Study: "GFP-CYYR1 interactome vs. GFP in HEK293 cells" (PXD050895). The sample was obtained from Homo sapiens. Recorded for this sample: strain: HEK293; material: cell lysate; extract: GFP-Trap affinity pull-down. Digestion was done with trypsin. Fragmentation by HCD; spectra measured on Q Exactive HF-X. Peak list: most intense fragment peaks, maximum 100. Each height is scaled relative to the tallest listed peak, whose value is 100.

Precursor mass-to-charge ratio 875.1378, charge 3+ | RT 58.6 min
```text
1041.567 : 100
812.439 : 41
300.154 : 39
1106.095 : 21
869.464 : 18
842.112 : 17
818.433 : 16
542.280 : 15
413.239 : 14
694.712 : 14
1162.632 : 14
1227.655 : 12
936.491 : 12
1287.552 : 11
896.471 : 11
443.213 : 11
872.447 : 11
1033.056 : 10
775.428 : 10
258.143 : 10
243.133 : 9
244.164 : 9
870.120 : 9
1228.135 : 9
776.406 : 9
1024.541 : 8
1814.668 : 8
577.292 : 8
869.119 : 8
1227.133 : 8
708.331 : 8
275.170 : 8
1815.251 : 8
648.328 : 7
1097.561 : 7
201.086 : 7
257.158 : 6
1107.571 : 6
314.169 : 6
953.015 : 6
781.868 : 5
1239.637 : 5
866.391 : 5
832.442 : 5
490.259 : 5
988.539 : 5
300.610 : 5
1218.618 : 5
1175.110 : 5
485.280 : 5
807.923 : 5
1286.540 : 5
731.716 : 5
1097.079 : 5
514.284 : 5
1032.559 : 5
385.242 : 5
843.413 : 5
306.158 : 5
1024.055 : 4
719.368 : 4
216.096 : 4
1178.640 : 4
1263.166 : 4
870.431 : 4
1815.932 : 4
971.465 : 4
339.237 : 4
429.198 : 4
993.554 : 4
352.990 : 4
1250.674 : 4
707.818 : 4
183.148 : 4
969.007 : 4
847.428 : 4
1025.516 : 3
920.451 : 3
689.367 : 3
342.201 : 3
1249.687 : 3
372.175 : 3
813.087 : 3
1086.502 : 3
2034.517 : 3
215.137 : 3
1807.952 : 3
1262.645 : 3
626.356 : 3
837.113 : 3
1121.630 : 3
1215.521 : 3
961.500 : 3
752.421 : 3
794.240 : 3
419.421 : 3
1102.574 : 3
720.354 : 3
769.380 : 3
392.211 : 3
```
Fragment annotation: 1041.567 y19(2+), 300.154 b3, 1106.095 y20(2+), 869.464 prec-NH3(3+), 842.112 y23(3+), 818.433 y22(3+), 542.280 b5, 413.239 b4, 1162.632 y21(2+), 936.491 y17(2+), 896.471 b16(2+), 443.213 internal AELE, 872.447 y16(2+), 1033.056 y19-NH3(2+), 258.143 y2-NH3, 243.133 internal EL, 577.292 y5, 869.119 prec-H2O(3+), 1227.133 y22(2+), 275.170 y2, 648.328 y6, 1097.561 y20-NH3(2+), 201.086 internal AE, 257.158 y2-H2O, 314.169 internal AEL, 953.015 b17(2+), 832.442 y8, 490.259 y4, 988.539 b18(2+), 1218.618 y22-NH3(2+), 1175.110 b22(2+), 807.923 y15(2+), 1097.079 y20-H2O(2+), 514.284 a5, 1032.559 y19-H2O(2+), 385.242 a4, 1024.055 b19(2+), 719.368 y7, 216.096 internal SQ, 339.237 internal PLK, 1250.674 b11, 372.175 internal ELE, 215.137 internal EL-CO, 1262.645 y23(2+), 961.500 y9, 752.421 b7, 1102.574 b21-NH3(2+)
Candidates, best first:
* VAELEPLKEQLRGAQELAASSQQK [99%]
Molecular formula: C112H191N33O39
Monoisotopic mass: 2622.3977 Da
Precursor error: -2.3 ppm
Bond coverage: 16 of 23
Stretches of unproven order: P6-L7, Q10-L11, R12-Q15, S21-Q22, Q23-K24